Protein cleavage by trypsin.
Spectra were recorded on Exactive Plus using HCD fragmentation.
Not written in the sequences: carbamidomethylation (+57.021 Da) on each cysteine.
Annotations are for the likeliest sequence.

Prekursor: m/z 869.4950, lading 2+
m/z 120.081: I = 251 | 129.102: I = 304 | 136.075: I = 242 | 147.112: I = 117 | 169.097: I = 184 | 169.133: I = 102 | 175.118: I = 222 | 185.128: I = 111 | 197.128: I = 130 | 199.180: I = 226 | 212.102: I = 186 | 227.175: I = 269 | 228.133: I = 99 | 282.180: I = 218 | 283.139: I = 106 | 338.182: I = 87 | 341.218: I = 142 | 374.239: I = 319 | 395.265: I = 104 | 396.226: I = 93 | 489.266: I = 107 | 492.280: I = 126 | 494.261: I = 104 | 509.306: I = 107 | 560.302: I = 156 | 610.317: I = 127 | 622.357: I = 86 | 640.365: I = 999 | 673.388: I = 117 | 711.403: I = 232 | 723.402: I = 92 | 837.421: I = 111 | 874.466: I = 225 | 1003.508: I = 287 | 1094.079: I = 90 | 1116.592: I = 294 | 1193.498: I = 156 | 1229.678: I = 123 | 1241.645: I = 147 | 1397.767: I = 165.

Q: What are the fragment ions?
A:
- 147.112: y(1) +K
- 640.365: y(6)
- 711.403: y(7) +A
- 874.466: y(8) +Y
- 1003.508: y(9) +E
- 1116.592: y(10) +L
- 1229.678: y(11) +L
- 1397.767: y(13) +PA
- 227.175: b(2) +LL
- 341.218: b(3) +N
- 509.306: b(5) +PA
- 129.102: y(1)-H2O
- 622.357: y(6)-H2O
- 492.280: b(5)-NH3
- 199.180: a(2)
- 169.097: internal PA
- 185.128: internal AL
- 212.102: internal NP
- 228.133: internal LN
- 282.180: internal PAL
- 283.139: internal NPA
- 395.265: internal PALL
- 396.226: internal LNPA
- 494.261: internal PPEAV
- 136.075: imm. Y

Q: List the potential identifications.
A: LLNPALLEYAPPEAVK
P(correct): 99%